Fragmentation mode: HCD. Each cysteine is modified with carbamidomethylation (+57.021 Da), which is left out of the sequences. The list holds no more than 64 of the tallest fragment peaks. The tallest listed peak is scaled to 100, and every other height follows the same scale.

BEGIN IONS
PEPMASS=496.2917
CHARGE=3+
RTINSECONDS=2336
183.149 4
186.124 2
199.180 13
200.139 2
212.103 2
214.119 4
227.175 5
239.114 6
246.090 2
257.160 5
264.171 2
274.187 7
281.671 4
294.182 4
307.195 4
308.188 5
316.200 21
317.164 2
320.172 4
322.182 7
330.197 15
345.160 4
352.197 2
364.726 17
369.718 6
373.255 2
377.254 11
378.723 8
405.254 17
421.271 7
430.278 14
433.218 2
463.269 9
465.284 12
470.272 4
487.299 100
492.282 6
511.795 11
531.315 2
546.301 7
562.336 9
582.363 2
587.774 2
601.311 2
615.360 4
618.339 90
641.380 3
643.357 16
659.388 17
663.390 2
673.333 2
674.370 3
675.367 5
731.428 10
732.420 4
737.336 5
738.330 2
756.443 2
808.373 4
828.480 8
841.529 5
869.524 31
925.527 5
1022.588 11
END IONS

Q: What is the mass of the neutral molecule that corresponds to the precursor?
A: Neutral mass: 1485.853 Da; formula: (m/z − 1.00728) × 3.

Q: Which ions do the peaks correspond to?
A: 274.187 -> y2 | 373.255 -> y3 | 430.278 -> y4 | 487.299 -> y5 | 618.339 -> y6 | 731.428 -> y7 | 828.480 -> y8 | 925.527 -> y9 | 463.269 -> y9^2+ | 1022.588 -> y10 | 511.795 -> y10^2+ | 227.175 -> b2 | 465.284 -> b4 | 562.336 -> b5 | 281.671 -> b5^2+ | 659.388 -> b6 | 330.197 -> b6^2+ | 756.443 -> b7 | 378.723 -> b7^2+ | 869.524 -> b8 | 257.160 -> y2-NH3 | 470.272 -> y5-NH3 | 601.311 -> y6-NH3 | 641.380 -> b6-H2O | 369.718 -> b7-H2O^2+ | 199.180 -> a2 | 841.529 -> a8 | 214.119 -> int(GGV) | 239.114 -> int(TH) | 246.090 -> int(MGG) | 345.160 -> int(MGGV) | 352.197 -> int(LTH) | 433.218 -> int(THPP)

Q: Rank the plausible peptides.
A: LLTHPPPIMGGVVR (0.99)

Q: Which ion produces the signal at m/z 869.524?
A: Ion b8 is the peak at m/z 869.524: the first 8 residues (LLTHPPPI), charge 1+.